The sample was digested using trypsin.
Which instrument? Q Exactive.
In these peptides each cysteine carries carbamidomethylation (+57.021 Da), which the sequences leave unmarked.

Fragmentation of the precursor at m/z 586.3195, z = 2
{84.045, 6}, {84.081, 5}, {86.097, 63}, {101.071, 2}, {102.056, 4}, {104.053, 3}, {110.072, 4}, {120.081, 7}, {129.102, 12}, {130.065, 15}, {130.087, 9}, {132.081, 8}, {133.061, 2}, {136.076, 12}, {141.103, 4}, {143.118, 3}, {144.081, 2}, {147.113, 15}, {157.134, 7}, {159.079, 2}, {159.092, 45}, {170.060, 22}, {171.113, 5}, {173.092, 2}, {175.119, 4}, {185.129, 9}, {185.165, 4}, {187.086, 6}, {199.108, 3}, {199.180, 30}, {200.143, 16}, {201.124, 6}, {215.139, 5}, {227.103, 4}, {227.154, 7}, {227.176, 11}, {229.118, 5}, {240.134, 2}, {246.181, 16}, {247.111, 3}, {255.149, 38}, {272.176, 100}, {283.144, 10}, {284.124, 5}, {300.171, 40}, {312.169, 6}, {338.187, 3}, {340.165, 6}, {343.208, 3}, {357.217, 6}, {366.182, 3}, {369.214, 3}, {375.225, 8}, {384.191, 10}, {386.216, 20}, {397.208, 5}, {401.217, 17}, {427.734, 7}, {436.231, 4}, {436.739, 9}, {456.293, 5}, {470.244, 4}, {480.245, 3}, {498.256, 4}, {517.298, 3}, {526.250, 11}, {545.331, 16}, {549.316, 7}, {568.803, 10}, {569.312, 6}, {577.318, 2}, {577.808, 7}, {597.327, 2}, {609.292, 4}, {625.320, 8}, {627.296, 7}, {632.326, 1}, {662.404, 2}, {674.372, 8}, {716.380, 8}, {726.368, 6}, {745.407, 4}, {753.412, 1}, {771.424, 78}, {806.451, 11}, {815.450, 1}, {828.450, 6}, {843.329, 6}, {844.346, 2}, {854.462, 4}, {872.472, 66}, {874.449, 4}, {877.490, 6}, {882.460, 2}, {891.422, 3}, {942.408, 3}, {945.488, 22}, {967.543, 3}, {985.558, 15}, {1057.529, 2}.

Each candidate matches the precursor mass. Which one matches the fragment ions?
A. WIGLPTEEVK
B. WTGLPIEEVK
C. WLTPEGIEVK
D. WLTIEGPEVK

Option C.

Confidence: 0.99
Explained peaks: 84.045 = immonium E-H2O; 84.081 = immonium K-NH3; 86.097 = immonium L/I; 102.056 = immonium E; 129.102 = y1-H2O; 130.087 = y1-NH3; 143.118 = GI-CO internal; 147.113 = y1; 159.092 = immonium W; 171.113 = GI internal; 199.108 = TP internal; 201.124 = EV-CO internal; 215.139 = LT internal; 227.103 = PE internal; 229.118 = EV internal; 246.181 = y2; 272.176 = a2; 284.124 = PEG internal; 300.171 = b2; 357.217 = y3-H2O; 375.225 = y3; 386.216 = y7++; 397.208 = PEGI internal; 401.217 = b3; 427.734 = y8-H2O++; 436.739 = y8++; 526.250 = PEGIE internal; 545.331 = y5; 577.318 = p-H2O++; 577.808 = p-NH3++; 625.320 = PEGIEV internal; 674.372 = y6; 753.412 = y7-H2O; 771.424 = y7; 854.462 = y8-H2O; 872.472 = y8; 967.543 = y9-H2O; 985.558 = y9